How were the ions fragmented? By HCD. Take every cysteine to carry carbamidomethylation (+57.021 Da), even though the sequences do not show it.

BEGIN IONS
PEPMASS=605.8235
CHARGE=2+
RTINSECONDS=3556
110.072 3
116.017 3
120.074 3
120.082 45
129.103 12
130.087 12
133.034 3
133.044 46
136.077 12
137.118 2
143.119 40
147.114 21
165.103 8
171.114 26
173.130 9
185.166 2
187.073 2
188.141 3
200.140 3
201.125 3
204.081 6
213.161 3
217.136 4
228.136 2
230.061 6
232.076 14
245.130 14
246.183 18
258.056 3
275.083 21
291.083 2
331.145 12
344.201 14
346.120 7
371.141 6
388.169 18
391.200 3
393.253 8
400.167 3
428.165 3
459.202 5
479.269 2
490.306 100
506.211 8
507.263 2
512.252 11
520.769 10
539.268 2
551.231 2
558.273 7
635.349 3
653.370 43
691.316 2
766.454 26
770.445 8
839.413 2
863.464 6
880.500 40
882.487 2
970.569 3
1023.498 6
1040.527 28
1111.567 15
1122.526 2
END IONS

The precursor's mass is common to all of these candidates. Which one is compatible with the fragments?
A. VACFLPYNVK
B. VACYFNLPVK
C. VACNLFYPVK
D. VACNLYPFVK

Result: D, VACNLYPFVK.

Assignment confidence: very high, 99%
Ions assigned:
y1+	147.114
y2+	246.183
y3+	393.253
y4+	490.306
y5+	653.370
y6+	766.454
y7+	880.500
y8+	1040.527
y8++	520.769
y9+	1111.567
b2+	171.114
b3+	331.145
b5+	558.273
y1-H2O+	129.103
y1-NH3+	130.087
y8-NH3+	1023.498
y8-NH3++	512.252
b4-NH3+	428.165
a2+	143.119
NL-CO internal	200.140
AC-CO internal	204.081
PF-CO internal	217.136
NL internal	228.136
AC internal	232.076
PF internal	245.130
CN internal	275.083
PFV internal	344.201
ACN internal	346.120
CNL internal	388.169
NLY internal	391.200
YPFV internal	507.263
CNLY internal	551.231
immonium F	120.082
immonium C(cam)	133.044
immonium Y	136.077